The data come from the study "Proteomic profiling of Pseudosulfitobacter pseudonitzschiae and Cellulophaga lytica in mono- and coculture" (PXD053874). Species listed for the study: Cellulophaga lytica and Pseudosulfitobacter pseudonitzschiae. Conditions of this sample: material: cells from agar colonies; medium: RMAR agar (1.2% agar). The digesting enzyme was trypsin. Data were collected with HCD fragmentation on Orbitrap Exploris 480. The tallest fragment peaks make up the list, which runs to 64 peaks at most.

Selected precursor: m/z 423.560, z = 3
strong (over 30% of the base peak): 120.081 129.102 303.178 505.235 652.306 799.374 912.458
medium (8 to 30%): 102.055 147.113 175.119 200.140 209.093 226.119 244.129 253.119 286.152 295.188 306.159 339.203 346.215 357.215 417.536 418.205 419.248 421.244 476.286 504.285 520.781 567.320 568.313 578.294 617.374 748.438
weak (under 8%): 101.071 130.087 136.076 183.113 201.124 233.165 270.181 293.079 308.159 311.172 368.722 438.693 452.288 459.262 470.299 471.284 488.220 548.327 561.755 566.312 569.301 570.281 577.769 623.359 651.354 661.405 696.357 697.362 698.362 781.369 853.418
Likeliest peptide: IDKLFFSDQR (99%)
Mods: none; Formula: C58H89N15O17; Monoisotopic mass: 1267.6561 Da; Share of listed intensity explained: 60%; Bond coverage: 9 of 9; Source protein: DNA-directed RNA polymerase subunit beta (rpoB, F0RA30); Residues: 345-354; Precursor neutral mass: 1267.658 Da
Ion assignments: 101.071 is imm(Q), 120.081 is imm(F), 175.119 is y1, 201.124 is a2, 244.129 is int(DK), 253.119 is y4 2+, 286.152 is y2-NH3, 303.178 is y2, 339.203 is b3-H2O, 357.215 is b3, 418.205 is y3, 452.288 is b4-H2O, 470.299 is b4, 504.285 is int(DKLF), 505.235 is y4, 520.781 is y8 2+, 578.294 is y9 2+, 652.306 is y5, 781.369 is y6-H2O, 799.374 is y6, 912.458 is y7